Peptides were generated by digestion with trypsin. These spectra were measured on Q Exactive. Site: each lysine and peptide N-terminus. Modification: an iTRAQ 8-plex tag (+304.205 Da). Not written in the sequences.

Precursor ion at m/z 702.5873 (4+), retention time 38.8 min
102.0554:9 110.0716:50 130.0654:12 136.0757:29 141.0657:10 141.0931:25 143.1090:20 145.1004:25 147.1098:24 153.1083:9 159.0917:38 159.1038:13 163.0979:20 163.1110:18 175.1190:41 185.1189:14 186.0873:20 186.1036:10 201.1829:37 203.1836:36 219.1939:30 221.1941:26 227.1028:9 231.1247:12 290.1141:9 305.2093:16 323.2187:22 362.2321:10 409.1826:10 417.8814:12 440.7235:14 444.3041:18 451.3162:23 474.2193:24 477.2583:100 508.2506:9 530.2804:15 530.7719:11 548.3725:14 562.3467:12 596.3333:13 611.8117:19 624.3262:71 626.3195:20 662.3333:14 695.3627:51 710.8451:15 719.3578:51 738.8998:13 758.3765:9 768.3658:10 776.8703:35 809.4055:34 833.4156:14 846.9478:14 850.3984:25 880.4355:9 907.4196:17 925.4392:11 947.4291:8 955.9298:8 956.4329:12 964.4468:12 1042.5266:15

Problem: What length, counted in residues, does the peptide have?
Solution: Number of residues: 22.

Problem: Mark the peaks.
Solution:
ion	m/z
imm. E	102.0554
imm. Y	136.0757
y1	175.1190
internal AN	186.0873
tag ion	305.2093
b1	362.2321
y3	444.3041
b2	477.2583
y9++	530.2804
a3	596.3333
y10++	611.8117
b3	624.3262
y11++	662.3333
b4	695.3627
y12-NH3++	710.8451
y12++	719.3578
y6-NH3	758.3765
y13-NH3++	768.3658
y13++	776.8703
b5	809.4055
y14++	850.3984
b6	880.4355
y15++	907.4196
y16-NH3++	955.9298
y16-NH3++ isotope	956.4329
y16++	964.4468
y9-NH3	1042.5266

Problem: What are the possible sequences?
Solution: GDFANANNFDNTYGQVSEDLRR
Estimated confidence: confident, 99%
Also possible: nothing close

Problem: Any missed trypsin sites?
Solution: 1 altogether: after R21.

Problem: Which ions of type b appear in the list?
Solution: b1, b2, b3, b4, b5 and b6.

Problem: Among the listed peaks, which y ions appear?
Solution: y1, y3, y9, y10, y11, y12, y13, y14, y15 and y16.

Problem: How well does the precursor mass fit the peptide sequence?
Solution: We calculate m/z 702.5876, so the error is -0.4 ppm.